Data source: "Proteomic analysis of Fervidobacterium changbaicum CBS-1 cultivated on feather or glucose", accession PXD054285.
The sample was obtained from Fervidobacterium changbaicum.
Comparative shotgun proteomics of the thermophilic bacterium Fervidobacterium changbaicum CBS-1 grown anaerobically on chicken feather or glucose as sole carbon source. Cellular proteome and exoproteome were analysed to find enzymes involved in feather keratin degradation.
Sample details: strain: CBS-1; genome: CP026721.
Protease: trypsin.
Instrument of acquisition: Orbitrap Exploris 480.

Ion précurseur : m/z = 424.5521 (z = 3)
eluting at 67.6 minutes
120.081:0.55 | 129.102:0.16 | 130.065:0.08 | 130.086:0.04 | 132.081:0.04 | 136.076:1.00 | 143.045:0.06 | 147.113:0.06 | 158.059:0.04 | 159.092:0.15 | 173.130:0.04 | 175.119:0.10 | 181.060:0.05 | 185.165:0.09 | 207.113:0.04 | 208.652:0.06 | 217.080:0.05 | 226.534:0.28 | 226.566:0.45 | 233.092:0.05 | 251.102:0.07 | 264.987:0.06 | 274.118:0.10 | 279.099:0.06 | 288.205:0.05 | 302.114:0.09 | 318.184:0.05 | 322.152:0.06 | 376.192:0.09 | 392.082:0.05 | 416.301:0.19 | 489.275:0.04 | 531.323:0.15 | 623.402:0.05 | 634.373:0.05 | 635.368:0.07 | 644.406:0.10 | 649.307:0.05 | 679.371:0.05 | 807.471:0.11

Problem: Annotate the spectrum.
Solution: y1 at 147.113, y3 at 416.301, y3^2+ at 208.652, y4 at 531.323, y5 at 644.406, y6 at 807.471, b2 at 279.099, y1-H2O at 129.102, y1-NH3 at 130.086, a2 at 251.102, int DW-CO at 274.118, int DW at 302.114, immonium Y at 136.076, immonium W at 159.092

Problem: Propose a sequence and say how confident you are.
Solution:
#1 YDWYLDLRK, 99%

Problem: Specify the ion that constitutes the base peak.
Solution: Ion immonium Y is the peak at m/z 136.076: the immonium ion of tyrosine.